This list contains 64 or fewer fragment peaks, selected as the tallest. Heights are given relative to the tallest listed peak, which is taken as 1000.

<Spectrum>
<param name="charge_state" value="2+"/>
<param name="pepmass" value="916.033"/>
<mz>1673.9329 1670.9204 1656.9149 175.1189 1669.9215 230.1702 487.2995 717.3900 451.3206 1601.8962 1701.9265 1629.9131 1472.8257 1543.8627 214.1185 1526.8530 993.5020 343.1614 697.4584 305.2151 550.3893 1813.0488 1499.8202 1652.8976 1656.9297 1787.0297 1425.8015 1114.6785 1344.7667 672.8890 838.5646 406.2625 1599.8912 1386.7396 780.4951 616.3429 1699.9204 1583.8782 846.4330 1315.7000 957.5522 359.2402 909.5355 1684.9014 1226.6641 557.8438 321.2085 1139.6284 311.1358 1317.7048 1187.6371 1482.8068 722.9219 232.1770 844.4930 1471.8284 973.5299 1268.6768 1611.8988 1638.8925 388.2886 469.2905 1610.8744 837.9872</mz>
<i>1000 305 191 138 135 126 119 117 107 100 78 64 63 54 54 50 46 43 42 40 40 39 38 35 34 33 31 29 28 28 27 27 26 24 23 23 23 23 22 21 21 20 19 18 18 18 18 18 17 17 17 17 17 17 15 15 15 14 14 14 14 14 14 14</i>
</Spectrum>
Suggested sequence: (tmtpro)-TK(tmtpro)FETEQALR (confident)
Mods: a TMTpro tag on the N-terminus and a TMTpro tag on K2
Chemical formula: C69[13C]14H137N17[15N]4O24
Monoisotopic mass: 1830.0496 Da
Bonds covered: 9 of 9
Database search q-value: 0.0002
Precursor neutral mass: 1830.051 Da
Stretches of unproven order: none
Matched peaks: 175.1189: y1+, 359.2402: y3+, 487.2995: y4+, 616.3429: y5+, 717.3900: y6+, 846.4330: y7+, 993.5020: y8+, 1425.8015: y9+, 406.2625: b1+, 838.5646: b2+, 1114.6785: b4+, 1344.7667: b6+, 672.8890: b6++, 1472.8257: b7+, 1543.8627: b8+, 469.2905: y4-H2O+, 305.2151: whole tag

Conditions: The biological material was derived from Mus musculus. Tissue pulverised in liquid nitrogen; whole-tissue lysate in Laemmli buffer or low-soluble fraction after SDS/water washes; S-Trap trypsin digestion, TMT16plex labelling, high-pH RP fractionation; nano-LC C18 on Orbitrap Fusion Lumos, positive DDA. The sample: strain: C57BL/6J; genotype: wild type; mixed in run: ages 6, 15, 24 and 30 months. Protein cleavage by trypsin. What were the spectra measured on? Orbitrap Fusion Lumos.